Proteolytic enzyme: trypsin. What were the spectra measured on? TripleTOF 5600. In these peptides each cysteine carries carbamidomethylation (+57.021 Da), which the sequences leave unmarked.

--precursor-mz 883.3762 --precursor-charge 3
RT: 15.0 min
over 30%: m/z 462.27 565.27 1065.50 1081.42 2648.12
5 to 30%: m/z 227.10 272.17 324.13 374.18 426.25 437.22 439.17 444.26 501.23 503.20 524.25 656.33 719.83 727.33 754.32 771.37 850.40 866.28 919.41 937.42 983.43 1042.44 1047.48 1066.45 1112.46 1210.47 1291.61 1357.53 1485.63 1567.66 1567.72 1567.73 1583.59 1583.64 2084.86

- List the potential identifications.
  AHDLQPSTSQPEFEPDDSEVS(ph)PR (95%)

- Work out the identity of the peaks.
  272.17	y2
439.17	y3
754.32	y6
1081.42	y9
1210.47	y10
1357.53	y11
1583.64	y13
1042.44	y18^2
324.13	b3
437.22	b4
565.27	b5
850.40	b8
937.42	b9
1065.50	b10
1291.61	b12
719.83	b13^2
1567.72	b14
656.33	y6-H3PO4
771.37	y7-H3PO4
983.43	y9-H3PO4
1485.63	y13-H3PO4
919.41	b9-H2O
1047.48	b10-H2O
524.25	b10-H2O^2
2648.12	prec
227.10	PE internal
501.23	PSTSQ internal

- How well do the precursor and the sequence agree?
  A theoretical m/z of 883.3765 puts the error at -0.3 ppm.

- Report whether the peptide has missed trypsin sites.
  Zero missed sites.

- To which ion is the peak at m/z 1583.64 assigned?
  The peak at m/z 1583.64 is the ion y13, which here means the last 13 residues (PEFEPDDSEVSPR), charge 1+.